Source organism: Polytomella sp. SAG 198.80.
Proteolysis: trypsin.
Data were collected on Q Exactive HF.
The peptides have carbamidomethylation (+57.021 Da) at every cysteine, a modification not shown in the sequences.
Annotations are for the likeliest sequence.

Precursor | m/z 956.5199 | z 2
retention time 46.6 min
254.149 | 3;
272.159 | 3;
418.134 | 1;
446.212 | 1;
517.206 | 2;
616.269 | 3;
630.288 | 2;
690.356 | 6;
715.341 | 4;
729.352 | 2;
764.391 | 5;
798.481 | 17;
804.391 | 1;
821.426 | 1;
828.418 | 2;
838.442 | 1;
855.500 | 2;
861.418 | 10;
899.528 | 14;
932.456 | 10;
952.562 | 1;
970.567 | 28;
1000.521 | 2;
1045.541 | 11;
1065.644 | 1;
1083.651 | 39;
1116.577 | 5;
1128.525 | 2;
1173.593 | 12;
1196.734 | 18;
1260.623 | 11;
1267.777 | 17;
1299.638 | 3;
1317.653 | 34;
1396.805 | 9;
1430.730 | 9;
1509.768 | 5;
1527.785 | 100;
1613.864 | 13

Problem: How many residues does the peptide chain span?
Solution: 20 residues long.

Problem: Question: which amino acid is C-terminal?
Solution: Arginine (R)

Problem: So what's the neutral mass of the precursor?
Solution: It comes to 1911.025 Da, via (m/z − 1.00728) × 2.

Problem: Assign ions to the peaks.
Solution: y6 = 690.356, y7 = 804.391, y8 = 861.418, y9 = 932.456, y10 = 1045.541, y11 = 1116.577, y12 = 1173.593, y13 = 1260.623, y14 = 1317.653, y15 = 1430.730, y16 = 1527.785, y16++ = 764.391, b3 = 272.159, y14-H2O = 1299.638, y16-H2O = 1509.768, b3-H2O = 254.149

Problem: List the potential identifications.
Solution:
1. VATLPLGSGALAGNPFGVDR 99%

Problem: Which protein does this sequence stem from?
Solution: argininosuccinate lyase (PPAR00522_LOCUS21119, A0A7S0VKC7, Polytomella parva), residues 232 to 251.

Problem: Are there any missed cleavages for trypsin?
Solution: No, none.

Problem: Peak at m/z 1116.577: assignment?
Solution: m/z 1116.577 is y11: the last 11 residues (ALAGNPFGVDR), charge 1+.